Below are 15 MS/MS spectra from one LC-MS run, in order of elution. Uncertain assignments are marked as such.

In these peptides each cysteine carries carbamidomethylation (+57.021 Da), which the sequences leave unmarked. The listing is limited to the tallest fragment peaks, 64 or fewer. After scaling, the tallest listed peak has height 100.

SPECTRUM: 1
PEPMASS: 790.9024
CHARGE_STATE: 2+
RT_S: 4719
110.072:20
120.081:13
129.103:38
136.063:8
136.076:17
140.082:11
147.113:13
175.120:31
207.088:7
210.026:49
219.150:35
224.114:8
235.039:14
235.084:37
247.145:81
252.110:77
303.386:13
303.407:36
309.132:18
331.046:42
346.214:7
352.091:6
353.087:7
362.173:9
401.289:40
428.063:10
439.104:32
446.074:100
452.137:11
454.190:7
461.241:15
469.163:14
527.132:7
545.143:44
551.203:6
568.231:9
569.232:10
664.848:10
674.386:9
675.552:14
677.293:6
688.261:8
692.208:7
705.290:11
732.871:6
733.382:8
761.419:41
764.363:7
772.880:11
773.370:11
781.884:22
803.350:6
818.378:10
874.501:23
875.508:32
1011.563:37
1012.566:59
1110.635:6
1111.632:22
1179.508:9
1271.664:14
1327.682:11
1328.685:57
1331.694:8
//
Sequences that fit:
1. NHGCVHISTGDILR as its M+2 isotope 99%
Interpreted peaks:
- 252.110: b2
- 1012.566: y9 iso1
- 1328.685: y12 iso1
- 761.419: y7
- 401.289: y3
- 1011.563: y9
- 235.084: b2-NH3
- 875.508: y8 iso1
- 175.120: y1
- 874.501: y8
- 1111.632: y10 iso1
- 110.072: imm H
- 309.132: b3
- 469.163: b4
- 452.137: b4-NH3
- 705.290: b6
- 1327.682: y12
- 818.378: b7
- 569.232: b5 iso1
- 568.231: b5
- 674.386: y6
- 688.261: b6-NH3
- 224.114: a2
- 454.190: int HGCV
- 1110.635: y10
- 677.293: a6
- 732.871: y13++
- 551.203: b5-NH3

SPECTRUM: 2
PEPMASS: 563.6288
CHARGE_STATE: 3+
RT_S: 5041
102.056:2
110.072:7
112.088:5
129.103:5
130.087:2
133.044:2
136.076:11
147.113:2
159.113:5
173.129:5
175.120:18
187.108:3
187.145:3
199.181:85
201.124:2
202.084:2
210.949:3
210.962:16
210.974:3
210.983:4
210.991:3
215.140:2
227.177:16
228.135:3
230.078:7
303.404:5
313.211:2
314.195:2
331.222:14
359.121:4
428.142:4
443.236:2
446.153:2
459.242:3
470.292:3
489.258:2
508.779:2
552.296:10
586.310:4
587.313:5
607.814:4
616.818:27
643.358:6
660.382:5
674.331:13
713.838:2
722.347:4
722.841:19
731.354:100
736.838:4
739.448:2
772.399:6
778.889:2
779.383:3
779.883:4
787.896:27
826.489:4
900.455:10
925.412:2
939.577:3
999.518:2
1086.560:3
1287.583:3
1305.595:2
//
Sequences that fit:
1. IINDESVQESLERR as its M+1 isotope 99%
Interpreted peaks:
- 731.354: y12++
- 199.181: a2
- 787.896: y13++
- 616.818: y10++
- 722.841: y12-NH3++
- 175.120: y1
- 227.177: b2
- 331.222: y2
- 674.331: y11++
- 900.455: y7-NH3
- 552.296: y9++
- 230.078: int ND
- 772.399: y6-NH3
- 643.358: y5-NH3
- 660.382: y5
- 112.088: imm R-NH3
- 159.113: int SV-CO
- 173.129: int SL-CO
- 607.814: y10-H2O++
- 359.121: int NDE
- 779.883: y13-NH3++ iso1
- 722.347: y12-H2O++
- 779.383: y13-NH3++
- 1086.560: y9-NH3
- 228.135: int IN
- 459.242: y7++
- 187.108: int SV
- 508.779: y8++
- 446.153: int NDES
- 443.236: y3-NH3
- 999.518: y8-NH3
- 102.056: imm E
- 314.195: y2-NH3
- 778.889: y13-H2O++
- 201.124: int SL
- 313.211: y2-H2O
- 202.084: int ND-CO

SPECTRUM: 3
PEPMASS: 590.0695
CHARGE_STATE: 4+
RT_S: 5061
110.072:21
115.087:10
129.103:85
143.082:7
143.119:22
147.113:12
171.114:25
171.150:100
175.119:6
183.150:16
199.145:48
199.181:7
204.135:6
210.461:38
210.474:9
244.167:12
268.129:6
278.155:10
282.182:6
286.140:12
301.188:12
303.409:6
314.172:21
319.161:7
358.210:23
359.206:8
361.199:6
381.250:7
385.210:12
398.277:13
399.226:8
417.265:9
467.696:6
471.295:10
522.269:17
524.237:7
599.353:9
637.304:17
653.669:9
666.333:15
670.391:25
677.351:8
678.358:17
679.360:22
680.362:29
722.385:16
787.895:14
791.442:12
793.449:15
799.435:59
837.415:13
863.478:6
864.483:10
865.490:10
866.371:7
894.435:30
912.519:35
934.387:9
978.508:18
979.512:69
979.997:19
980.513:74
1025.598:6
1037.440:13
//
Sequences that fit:
1. KVAVPSTVHCDHLIEAQIGGPK as its M+1 isotope 99%
Interpreted peaks:
- 129.103: y1-H2O
- 799.435: y8
- 912.519: y9
- 670.391: y7
- 358.210: y4
- 314.172: int IEA
- 110.072: imm H
- 979.997: y18++
- 522.269: int PSTVH
- 666.333: b12++
- 787.895: y14++
- 398.277: b4
- 244.167: y2
- 147.113: y1
- 286.140: int PST
- 385.210: int VPST
- 301.188: y3
- 471.295: y5
- 599.353: y6
- 653.669: y18+++
- 381.250: b4-NH3
- 282.182: b3-NH3
- 268.129: int PST-H2O
- 1025.598: y10

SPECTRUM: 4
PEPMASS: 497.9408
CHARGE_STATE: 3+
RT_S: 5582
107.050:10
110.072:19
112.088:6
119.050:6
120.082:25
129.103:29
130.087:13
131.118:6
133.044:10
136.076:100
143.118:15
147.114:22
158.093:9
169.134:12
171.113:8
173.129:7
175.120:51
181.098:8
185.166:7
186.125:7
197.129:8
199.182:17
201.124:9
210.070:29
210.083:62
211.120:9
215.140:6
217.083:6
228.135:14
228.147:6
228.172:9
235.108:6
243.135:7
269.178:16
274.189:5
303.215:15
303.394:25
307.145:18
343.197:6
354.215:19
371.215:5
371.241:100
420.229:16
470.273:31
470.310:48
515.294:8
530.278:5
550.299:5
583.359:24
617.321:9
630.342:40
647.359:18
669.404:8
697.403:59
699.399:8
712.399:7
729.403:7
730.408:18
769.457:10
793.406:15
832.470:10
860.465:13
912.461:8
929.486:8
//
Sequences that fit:
1. ARIELNYCVPVR as its M+2 isotope 99%
Interpreted peaks:
- 371.241: y3
- 136.076: imm Y
- 697.403: b6
- 175.120: y1
- 470.310: y4
- 630.342: y5
- 470.273: b4
- 583.359: b5
- 354.215: y3-NH3
- 793.406: y6
- 228.135: int LN
- 860.465: b7
- 169.134: int VP-CO
- 133.044: imm C(cam)
- 832.470: a7
- 211.120: b2-NH3
- 158.093: y1-NH3
- 197.129: int VP
- 669.404: a6
- 186.125: y3++
- 243.135: int IE
- 112.088: imm R-NH3
- 228.147: b2
- 215.140: int IE-CO
- 274.189: y2

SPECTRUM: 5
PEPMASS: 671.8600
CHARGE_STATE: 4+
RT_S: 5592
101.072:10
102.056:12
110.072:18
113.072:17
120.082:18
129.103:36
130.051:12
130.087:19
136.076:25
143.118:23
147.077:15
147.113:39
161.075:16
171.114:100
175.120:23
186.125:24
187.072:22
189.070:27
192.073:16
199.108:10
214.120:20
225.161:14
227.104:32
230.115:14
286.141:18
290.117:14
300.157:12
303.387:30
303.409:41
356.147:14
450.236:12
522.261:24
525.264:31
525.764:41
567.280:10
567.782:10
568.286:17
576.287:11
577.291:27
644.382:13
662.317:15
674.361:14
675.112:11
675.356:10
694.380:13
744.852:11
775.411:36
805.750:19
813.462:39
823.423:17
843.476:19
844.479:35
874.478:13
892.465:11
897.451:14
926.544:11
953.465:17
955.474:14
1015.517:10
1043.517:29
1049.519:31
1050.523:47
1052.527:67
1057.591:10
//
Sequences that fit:
1. VAVPSTVHCDHLIEAQIGGPKDLAR as its M+1 isotope 60%
Interpreted peaks:
- 171.114: b2
- 813.462: y8
- 175.120: y1
- 143.118: a2
- 110.072: imm H
- 102.056: imm E
- 926.544: y9
- 101.072: imm Q
- 1015.517: y18++

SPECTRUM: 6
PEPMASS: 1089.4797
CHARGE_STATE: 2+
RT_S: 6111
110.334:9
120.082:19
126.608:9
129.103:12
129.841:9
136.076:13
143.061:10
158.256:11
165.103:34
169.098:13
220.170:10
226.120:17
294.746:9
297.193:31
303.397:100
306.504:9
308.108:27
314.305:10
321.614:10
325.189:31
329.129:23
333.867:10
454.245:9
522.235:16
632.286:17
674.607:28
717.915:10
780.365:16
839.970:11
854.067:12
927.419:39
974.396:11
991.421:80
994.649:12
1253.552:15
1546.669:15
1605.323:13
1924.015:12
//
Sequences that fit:
1. FCPAGVYEYVPNEEGGNM[Oxidation]K as its M+1 isotope 90%
Interpreted peaks:
- 991.421: y9
- 927.419: y9-CH4SO
- 325.189: int PAGV
- 308.108: b2
- 329.129: int CPA
- 120.082: imm F
- 226.120: int PAG
- 632.286: b6
- 522.235: y5
- 1253.552: y11
- 136.076: imm Y
- 129.103: y1-H2O
- 974.396: y9-NH3

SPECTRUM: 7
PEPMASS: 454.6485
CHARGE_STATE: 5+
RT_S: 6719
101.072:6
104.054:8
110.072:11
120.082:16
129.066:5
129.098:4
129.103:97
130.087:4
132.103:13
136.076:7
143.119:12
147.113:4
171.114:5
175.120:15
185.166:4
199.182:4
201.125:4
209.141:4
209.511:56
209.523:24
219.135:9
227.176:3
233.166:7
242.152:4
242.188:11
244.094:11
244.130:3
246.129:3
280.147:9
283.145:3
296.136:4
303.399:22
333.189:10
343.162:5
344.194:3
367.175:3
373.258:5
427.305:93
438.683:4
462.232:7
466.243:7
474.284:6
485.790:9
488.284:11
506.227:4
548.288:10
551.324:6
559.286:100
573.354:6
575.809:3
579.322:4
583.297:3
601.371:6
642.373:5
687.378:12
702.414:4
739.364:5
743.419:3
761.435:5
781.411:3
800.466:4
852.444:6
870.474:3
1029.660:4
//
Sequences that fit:
1. AGTHVLCIKDMAGLLKPESAR as its M+2 isotope 99%
Interpreted peaks:
- 559.286: y5
- 175.120: y1
- 687.378: y6
- 110.072: imm H
- 548.288: b10++
- 333.189: y3
- 280.147: y5++
- 485.790: y9++
- 104.054: imm M
- 462.232: y4
- 466.243: b5
- 101.072: a2
- 852.444: b8
- 739.364: b7
- 129.066: b2
- 800.466: y7
- 579.322: b6
- 296.136: int GTH
- 242.152: int AGL
- 367.175: b4
- 344.194: y6++

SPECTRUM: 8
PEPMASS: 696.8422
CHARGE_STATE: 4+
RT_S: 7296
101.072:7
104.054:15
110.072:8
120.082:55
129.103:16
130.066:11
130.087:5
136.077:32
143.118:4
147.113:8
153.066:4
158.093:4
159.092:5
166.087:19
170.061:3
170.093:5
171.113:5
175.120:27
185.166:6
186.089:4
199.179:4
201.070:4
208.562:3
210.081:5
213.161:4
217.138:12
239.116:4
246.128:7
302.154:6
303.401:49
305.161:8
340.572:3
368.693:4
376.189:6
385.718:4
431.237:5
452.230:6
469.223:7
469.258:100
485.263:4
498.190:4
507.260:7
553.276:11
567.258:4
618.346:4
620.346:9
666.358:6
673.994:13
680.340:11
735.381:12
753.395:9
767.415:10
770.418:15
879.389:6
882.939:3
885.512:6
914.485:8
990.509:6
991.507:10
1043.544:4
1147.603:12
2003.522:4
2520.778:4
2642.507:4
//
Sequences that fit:
1. HTGSGILSMANAGANTNGSQFFICTVK as its M+1 isotope 80%
2. HTGSGILSMANAGANTN[Deamidated]GSQFFICTVK 5%
Deamidation and a 13C precursor both add about 1 Da.
Interpreted peaks, taking the likeliest candidate:
- 120.082: imm F
- 129.103: y1-H2O
- 104.054: imm M
- 735.381: b8-H2O
- 553.276: b6
- 767.415: y6
- 620.346: y5
- 753.395: b8
- 147.113: y1
- 914.485: y7
- 110.072: imm H
- 101.072: imm Q
- 507.260: y4
- 666.358: b7
- 130.087: y1-NH3
- 239.116: b2

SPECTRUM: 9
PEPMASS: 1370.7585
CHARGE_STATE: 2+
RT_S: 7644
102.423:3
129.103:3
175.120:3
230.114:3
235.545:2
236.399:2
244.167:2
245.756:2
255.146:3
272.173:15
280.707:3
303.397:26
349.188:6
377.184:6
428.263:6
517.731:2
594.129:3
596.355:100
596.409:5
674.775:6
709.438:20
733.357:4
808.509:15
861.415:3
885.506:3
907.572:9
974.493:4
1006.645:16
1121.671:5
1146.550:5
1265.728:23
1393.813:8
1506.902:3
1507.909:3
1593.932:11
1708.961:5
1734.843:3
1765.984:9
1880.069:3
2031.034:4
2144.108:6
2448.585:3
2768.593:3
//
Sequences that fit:
1. TAGFIGADQLGDSLKGSDVVVIPAGVPR as its M+1 isotope 90%
Interpreted peaks:
- 596.355: y6
- 1265.728: y13
- 709.438: y7
- 1006.645: y10
- 808.509: y8
- 272.173: y2
- 1593.932: y16
- 1765.984: y18
- 907.572: y9
- 1393.813: y14
- 349.188: a4
- 2144.108: b22
- 428.263: y4
- 377.184: b4
- 1146.550: b12
- 1121.671: y11
- 1708.961: y17
- 733.357: b8
- 2031.034: b21
- 974.493: b10
- 861.415: b9
- 255.146: y2-NH3
- 230.114: b3
- 175.120: y1
- 1507.909: y15 iso1
- 1506.902: y15

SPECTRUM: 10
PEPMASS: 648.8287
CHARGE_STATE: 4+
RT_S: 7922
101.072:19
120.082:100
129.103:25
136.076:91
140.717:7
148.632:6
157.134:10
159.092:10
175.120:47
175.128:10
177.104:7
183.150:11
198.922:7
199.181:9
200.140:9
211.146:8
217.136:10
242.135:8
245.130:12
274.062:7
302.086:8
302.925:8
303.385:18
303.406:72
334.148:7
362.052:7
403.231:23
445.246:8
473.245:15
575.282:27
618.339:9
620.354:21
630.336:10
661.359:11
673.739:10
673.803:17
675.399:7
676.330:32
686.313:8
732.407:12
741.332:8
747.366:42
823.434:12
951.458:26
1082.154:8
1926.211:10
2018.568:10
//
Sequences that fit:
1. KRNLYPFIDMAYQGFATGDIDR as its M+1 isotope 90%
Interpreted peaks:
- 120.082: imm F
- 136.076: imm Y
- 175.120: y1
- 747.366: y7
- 676.330: y6
- 575.282: y5
- 951.458: y9
- 403.231: y3
- 101.072: imm Q
- 473.245: int PFID
- 245.130: int PF
- 217.136: int PF-CO
- 675.399: b5

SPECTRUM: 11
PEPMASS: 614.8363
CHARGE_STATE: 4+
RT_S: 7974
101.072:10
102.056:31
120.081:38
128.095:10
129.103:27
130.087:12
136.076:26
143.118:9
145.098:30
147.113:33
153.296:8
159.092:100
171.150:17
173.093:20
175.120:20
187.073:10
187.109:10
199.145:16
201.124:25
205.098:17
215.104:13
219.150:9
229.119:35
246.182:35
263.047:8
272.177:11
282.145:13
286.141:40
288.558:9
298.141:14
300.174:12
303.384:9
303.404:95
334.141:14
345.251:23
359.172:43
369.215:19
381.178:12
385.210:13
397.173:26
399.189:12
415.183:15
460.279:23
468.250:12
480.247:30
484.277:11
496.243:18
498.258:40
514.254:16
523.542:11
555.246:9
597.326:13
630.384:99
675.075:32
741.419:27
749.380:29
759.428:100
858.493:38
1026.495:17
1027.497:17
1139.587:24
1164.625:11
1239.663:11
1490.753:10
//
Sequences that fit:
1. TAWLDNKHVVFGEVVEGLDVVK as its M+2 isotope 99%
Interpreted peaks:
- 759.428: y7
- 159.092: imm W
- 630.384: y6
- 359.172: b3
- 286.141: int GEV
- 120.081: imm F
- 858.493: y8
- 229.119: int LD
- 246.182: y2
- 147.113: y1
- 102.056: imm E
- 145.098: a2
- 749.380: b13++
- 741.419: y7-H2O
- 129.103: y1-H2O
- 201.124: int LD-CO
- 460.279: y4
- 345.251: y3
- 173.093: b2
- 205.098: int FG
- 171.150: int VV-CO
- 199.145: int VV
- 415.183: int EGLD
- 334.141: int FGE
- 385.210: int GEVV
- 215.104: int DV
- 300.174: int WL
- 130.087: y1-NH3
- 1164.625: b10
- 272.177: int WL-CO
- 187.073: int GE
- 187.109: int DV-CO

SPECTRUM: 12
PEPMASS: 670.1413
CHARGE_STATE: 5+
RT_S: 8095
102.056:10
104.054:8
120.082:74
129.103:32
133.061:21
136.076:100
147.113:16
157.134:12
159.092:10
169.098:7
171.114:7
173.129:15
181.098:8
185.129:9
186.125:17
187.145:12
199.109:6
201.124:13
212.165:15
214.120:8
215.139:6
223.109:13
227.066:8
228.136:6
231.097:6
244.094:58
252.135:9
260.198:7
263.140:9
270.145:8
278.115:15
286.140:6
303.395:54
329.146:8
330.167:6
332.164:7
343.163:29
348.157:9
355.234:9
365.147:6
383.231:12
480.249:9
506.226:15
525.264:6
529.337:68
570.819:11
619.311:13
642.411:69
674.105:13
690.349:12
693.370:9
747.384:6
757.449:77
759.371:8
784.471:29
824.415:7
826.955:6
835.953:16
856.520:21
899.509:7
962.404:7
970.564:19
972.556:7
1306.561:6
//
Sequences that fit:
1. DQVYLASLETLDNGKPYSMSYNVDLPTAIK as its M+1 isotope 80%
2. DQVYLASLETLDN[Deamidated]GKPYSMSYNVDLPTAIK 5%
Deamidation and a 13C precursor both add about 1 Da.
Interpreted peaks, taking the likeliest candidate:
- 136.076: imm Y
- 757.449: y7
- 529.337: y5
- 244.094: b2
- 129.103: y1-H2O
- 343.163: b3
- 856.520: y8
- 970.564: y9
- 186.125: int GK
- 147.113: y1
- 173.129: int SL-CO
- 506.226: b4
- 278.115: int YN
- 201.124: int SL
- 619.311: b5
- 187.145: int TL-CO
- 383.231: int LPTA
- 157.134: int LA-CO
- 690.349: b6
- 102.056: imm E
- 185.129: int LA
- 348.157: int PYS
- 263.140: int VY
- 252.135: int PTA-H2O
- 270.145: int PTA
- 214.120: int NV
- 181.098: int PT-H2O
- 227.066: b2-NH3
- 329.146: int NVD
- 104.054: imm M
- 759.371: b7-H2O
- 171.114: int PT-CO
- 260.198: y2
- 824.415: b15++
- 330.167: int SLE
- 228.136: int QV
- 231.097: int ET
- 365.147: int SYN
- 199.109: int PT
- 215.139: int TL

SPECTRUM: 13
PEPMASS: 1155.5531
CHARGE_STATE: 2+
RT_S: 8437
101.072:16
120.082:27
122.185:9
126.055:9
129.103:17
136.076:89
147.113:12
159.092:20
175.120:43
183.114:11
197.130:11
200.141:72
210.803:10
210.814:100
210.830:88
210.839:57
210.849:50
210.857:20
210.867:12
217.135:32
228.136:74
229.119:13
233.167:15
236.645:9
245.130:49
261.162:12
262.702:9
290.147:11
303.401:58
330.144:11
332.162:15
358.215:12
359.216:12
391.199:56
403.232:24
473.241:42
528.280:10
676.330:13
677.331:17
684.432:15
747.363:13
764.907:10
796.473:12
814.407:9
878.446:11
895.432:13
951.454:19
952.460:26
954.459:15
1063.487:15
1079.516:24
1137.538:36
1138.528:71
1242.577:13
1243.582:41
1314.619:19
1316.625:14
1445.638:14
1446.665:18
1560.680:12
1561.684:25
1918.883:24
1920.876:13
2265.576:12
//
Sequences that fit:
1. NLYPFIDMAYQGFATGDIDR as its M+3 isotope 55%
2. NLYPFIDMAYQ[Deamidated]GFATGDIDR as its M+2 isotope 45%
Deamidation and a 13C precursor both add about 1 Da.
Interpreted peaks, taking the likeliest candidate:
- 136.076: imm Y
- 228.136: b2
- 200.141: a2
- 391.199: b3
- 175.120: y1
- 473.241: int PFID
- 1243.582: y11 iso1
- 120.082: imm F
- 952.460: y9 iso1
- 1079.516: y10
- 403.232: y3
- 951.454: y9
- 677.331: y6 iso1
- 101.072: imm Q
- 676.330: y6
- 1242.577: y11
- 747.363: y7
- 358.215: int PFI
- 290.147: y2

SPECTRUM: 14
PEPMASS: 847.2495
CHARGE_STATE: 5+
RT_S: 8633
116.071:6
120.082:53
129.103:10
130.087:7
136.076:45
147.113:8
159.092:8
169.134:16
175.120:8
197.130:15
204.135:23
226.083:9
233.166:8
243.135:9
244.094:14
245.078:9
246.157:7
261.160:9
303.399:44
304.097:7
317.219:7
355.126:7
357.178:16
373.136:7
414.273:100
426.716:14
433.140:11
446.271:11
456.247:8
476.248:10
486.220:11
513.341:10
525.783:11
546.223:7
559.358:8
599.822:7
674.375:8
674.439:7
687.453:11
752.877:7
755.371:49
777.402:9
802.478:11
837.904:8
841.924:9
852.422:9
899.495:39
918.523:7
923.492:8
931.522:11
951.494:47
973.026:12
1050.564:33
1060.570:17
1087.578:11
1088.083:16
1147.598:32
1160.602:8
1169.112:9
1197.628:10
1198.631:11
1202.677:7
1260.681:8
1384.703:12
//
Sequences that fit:
1. SAIRDPDPVVFLENELVYGTAFPVADNVADKDFLVPIGK as its M+1 isotope 90%
Interpreted peaks:
- 414.273: y4
- 120.082: imm F
- 755.371: b7
- 951.494: b9
- 136.076: imm Y
- 899.495: y17++
- 1050.564: b10
- 204.135: y2
- 169.134: int PV-CO
- 357.178: int LEN
- 1088.083: y21++ iso1
- 197.130: int PV
- 244.094: int EN
- 426.716: b8++
- 973.026: y18++
- 1198.631: b11 iso1
- 486.220: int LENE
- 1087.578: y21++
- 525.783: b10++
- 129.103: y1-H2O
- 513.341: y5
- 1197.628: b11
- 476.248: b9++
- 852.422: b8
- 243.135: int LE
- 261.160: int FL
- 1169.112: y22++
- 777.402: b14++
- 841.924: b15++
- 226.083: int EN-H2O
- 923.492: a9
- 147.113: y1
- 1160.602: y22-NH3++
- 456.247: int NELV
- 233.166: int FL-CO
- 130.087: y1-NH3
- 317.219: y3
- 1202.677: y11
- 355.126: int ENE-H2O
- 373.136: int ENE

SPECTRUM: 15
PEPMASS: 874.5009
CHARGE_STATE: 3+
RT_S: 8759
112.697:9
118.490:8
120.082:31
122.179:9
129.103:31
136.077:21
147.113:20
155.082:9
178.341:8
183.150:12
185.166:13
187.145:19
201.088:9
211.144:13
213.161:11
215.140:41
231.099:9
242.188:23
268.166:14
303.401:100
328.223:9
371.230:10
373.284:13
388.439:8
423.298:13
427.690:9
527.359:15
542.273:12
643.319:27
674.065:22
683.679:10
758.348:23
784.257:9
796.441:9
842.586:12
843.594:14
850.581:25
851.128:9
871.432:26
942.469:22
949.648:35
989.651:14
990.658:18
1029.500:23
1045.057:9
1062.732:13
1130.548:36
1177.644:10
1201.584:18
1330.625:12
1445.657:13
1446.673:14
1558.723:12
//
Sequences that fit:
1. TLLKAPIIVLLDEATSALDTHTER as its M+1 isotope 99%
Interpreted peaks:
- 215.140: b2
- 1130.548: y10
- 949.648: b9
- 643.319: y5
- 871.432: y7
- 850.581: b8
- 1029.500: y9
- 242.188: int LK
- 758.348: y6
- 942.469: y8
- 187.145: a2
- 1201.584: y11
- 527.359: b5
- 1446.673: y13 iso1
- 423.298: int PIIV
- 1445.657: y13
- 1062.732: b10
- 185.166: int IV-CO
- 211.144: int PI
- 183.150: int PI-CO
- 542.273: y4
- 1330.625: y12
- 213.161: int IV
- 328.223: b3
- 201.088: int EA
- 231.099: int TE

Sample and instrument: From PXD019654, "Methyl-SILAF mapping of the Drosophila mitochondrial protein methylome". Species of origin: Drosophila melanogaster. Digestion enzyme: trypsin. Frag. method: HCD.